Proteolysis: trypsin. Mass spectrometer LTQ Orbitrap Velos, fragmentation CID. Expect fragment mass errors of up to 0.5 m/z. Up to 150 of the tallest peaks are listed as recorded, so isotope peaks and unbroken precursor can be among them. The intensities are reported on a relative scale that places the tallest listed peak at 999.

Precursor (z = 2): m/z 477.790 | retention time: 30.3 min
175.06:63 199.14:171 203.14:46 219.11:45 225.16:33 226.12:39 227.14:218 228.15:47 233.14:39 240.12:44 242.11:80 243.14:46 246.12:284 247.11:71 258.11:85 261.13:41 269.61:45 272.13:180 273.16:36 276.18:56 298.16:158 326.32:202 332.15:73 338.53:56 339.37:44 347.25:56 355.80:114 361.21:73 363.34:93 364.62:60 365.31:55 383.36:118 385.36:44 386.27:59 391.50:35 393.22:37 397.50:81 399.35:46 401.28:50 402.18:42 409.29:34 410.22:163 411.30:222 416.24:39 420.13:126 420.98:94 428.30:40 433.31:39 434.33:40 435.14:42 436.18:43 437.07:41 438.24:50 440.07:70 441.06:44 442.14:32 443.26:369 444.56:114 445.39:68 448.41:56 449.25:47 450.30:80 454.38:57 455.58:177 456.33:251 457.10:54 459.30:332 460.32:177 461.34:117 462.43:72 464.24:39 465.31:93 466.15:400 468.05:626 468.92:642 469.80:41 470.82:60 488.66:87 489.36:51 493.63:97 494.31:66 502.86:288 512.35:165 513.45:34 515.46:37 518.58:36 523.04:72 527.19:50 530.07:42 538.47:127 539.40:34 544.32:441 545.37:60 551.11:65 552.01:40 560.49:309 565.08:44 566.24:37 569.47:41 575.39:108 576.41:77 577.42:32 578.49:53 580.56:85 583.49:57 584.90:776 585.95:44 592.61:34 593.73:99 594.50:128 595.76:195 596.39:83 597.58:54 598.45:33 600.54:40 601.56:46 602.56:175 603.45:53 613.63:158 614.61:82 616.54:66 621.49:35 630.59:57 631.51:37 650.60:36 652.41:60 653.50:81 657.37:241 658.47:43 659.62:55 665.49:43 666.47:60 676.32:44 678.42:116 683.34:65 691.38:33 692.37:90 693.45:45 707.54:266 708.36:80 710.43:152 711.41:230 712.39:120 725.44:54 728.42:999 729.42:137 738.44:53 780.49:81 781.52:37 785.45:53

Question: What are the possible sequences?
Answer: LIALTGNPR (near certain)

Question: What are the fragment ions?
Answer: 175.06 y1, 272.13 y2, 386.27 y3, 443.26 y4, 544.32 y5, 657.37 y6, 728.42 y7, 227.14 b2, 298.16 b3, 411.30 b4, 512.35 b5, 569.47 b6, 780.49 b8, 710.43 y7-H2O, 711.41 y7-NH3, 494.31 b5-H2O, 199.14 a2, 468.92 parent-H2O++, 513.45 b5 isotope, 545.37 y5 isotope, 658.47 y6 isotope, 712.39 y7-NH3 isotope, 729.42 y7 isotope, 781.52 b8 isotope

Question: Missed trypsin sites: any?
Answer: Zero.

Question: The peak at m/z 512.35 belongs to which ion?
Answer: Assignment for m/z 512.35: b5, i.e. the first 5 residues (LIALT), charge 1+.

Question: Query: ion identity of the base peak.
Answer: m/z 728.42 is identified as y7, representing the last 7 residues (ALTGNPR), charge 1+.

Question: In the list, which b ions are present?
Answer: b2, b3, b4, b5, b6 and b8.